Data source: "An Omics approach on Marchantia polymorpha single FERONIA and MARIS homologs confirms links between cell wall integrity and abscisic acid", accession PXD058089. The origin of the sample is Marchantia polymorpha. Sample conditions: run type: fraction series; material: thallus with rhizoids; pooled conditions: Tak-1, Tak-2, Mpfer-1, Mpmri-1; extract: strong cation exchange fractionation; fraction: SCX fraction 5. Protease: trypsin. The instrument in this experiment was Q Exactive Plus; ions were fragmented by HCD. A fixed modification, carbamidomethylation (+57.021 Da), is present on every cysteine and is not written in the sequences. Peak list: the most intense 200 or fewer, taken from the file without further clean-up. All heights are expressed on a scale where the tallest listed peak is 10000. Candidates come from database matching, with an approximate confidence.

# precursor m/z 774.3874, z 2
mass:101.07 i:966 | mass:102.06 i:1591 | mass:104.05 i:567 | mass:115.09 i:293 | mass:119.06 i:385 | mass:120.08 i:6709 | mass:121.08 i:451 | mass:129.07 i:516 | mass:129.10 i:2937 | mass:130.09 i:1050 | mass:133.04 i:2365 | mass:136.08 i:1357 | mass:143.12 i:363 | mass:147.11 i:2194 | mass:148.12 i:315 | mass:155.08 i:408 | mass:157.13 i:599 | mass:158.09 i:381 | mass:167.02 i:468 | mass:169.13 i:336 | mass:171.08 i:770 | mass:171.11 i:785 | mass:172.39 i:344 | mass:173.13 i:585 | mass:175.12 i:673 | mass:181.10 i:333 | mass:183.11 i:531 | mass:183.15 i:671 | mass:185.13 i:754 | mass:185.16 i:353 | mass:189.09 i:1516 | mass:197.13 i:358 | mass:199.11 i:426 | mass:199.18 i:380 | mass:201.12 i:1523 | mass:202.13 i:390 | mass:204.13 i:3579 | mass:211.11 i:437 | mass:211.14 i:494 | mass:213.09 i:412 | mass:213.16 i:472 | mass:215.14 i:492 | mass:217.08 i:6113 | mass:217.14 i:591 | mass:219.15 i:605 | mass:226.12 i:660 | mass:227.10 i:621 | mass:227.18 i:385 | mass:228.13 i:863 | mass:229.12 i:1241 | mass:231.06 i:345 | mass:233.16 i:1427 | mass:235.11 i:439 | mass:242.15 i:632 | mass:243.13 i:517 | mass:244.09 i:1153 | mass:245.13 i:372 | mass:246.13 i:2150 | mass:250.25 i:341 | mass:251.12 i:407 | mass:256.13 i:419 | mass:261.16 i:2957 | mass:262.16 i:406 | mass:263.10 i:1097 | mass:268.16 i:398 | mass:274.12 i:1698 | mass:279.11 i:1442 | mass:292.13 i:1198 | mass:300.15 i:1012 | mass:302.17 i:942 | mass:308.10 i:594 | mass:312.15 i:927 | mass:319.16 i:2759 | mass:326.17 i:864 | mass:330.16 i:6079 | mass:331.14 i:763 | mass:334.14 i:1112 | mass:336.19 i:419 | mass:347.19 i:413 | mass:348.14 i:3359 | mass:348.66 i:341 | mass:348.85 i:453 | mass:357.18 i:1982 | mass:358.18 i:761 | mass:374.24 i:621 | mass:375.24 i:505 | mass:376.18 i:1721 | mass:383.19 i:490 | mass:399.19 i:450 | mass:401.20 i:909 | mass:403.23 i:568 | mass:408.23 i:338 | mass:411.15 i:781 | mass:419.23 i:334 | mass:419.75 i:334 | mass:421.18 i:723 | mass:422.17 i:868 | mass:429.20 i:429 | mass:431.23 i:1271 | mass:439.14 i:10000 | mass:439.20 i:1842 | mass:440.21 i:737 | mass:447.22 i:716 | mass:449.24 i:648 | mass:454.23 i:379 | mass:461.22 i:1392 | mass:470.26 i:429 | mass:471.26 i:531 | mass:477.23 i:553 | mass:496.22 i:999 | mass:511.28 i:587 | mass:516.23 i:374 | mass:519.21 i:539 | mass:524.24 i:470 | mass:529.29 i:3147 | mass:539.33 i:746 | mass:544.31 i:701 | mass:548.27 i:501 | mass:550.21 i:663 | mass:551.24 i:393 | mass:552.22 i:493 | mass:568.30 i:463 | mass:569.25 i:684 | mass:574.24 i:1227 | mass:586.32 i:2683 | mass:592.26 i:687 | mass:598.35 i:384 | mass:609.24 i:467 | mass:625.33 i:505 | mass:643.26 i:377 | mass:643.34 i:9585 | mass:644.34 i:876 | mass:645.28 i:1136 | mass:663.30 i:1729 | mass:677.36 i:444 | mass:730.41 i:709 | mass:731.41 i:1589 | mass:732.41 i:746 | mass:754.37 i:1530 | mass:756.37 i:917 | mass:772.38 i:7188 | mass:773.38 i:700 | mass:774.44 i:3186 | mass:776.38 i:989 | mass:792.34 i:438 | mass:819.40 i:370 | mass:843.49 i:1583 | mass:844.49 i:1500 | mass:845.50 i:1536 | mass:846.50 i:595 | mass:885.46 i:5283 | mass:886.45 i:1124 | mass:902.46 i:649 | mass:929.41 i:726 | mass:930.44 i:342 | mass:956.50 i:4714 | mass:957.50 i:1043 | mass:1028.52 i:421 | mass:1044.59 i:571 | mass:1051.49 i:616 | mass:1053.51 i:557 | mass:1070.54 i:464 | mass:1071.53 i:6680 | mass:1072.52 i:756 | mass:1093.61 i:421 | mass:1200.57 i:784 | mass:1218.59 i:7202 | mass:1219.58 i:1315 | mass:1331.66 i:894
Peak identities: 147.11 = y1 | 204.13 = y2 | 319.16 = y3 | 529.29 = y5 | 586.32 = y6 | 643.34 = y7 | 772.38 = y8 | 885.46 = y9 | 956.50 = y10 | 1071.53 = y11 | 1218.59 = y12 | 217.08 = b2 | 330.16 = b3 | 477.23 = b4 | 592.26 = b5 | 663.30 = b6 | 776.38 = b7 | 129.10 = y1-H2O | 130.09 = y1-NH3 | 511.28 = y5-H2O | 625.33 = y7-H2O | 754.37 = y8-H2O | 1053.51 = y11-H2O | 312.15 = b3-H2O | 574.24 = b5-H2O | 645.28 = b6-H2O | 189.09 = a2 | 302.17 = a3 | 449.24 = a4 | 155.08 = GP internal | 157.13 = AL-CO internal | 183.15 = PL-CO internal | 185.13 = AL internal | 201.12 = DI-CO internal | 211.14 = PL internal | 215.14 = LE-CO internal | 229.12 = DI internal | 235.11 = FN[Deamidated]-CO internal | 243.13 = LE internal | 244.09 = EGG internal | 263.10 = FN[Deamidated] internal | 268.16 = GPL internal | 300.15 = N[Deamidated]AL internal | 326.17 = PLD internal | 334.14 = FN[Deamidated]A internal | 357.18 = LEGG internal | 376.18 = DIF internal | 383.19 = GPLD internal | 429.20 = N[Deamidated]ALE internal | 447.22 = IFN[Deamidated]A internal | 102.06 = imm E | 120.08 = imm F | 121.08 = imm F+i | 148.12 = y1+i | 202.13 = DI-CO internal+i | 358.18 = LEGG internal+i | 644.34 = y7+i | 773.38 = y8+i | 957.50 = y10+i
Suggested sequence: TDIFN[Deamidated]ALEGGPLDGK (prob. 90%)
PTMs: deamidation on N5; Calculated monoisotopic mass: 1546.7515 Da; Cleavages seen: 12 of 14